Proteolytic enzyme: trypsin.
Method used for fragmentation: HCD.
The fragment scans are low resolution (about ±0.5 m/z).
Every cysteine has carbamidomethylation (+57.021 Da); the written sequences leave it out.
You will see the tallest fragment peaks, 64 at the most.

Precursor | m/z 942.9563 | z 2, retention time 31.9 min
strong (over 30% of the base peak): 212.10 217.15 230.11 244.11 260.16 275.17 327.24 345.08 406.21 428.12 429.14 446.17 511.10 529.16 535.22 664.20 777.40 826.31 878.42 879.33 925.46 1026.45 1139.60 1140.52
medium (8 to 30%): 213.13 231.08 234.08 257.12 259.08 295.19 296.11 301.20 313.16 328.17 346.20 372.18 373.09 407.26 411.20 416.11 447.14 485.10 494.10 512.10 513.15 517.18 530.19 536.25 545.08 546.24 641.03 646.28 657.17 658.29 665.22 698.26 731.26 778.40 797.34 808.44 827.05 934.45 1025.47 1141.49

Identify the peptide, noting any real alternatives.
TDQTTQANFTLEEMKK
Estimated confidence: 99%

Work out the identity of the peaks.
b2 at 217.15, y2-H2O at 257.12, y2 at 275.17, b3 at 345.08, y3 at 406.21, y3 M+1 at 407.26, b4-H2O at 428.12, b4 at 446.17, b4 M+1 at 447.14, b5-H2O at 529.16, y4 at 535.22, y4 M+1 at 536.25, y5-H2O at 646.28, b6-H2O at 657.17, y5 at 664.20, y5 M+1 at 665.22, y6 at 777.40, y7 at 878.42, y8 at 1025.47, y9 at 1139.60

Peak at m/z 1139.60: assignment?
The peak at m/z 1139.60 comes from y9, that is, the last 9 residues (NFTLEEMKK), charge 1+.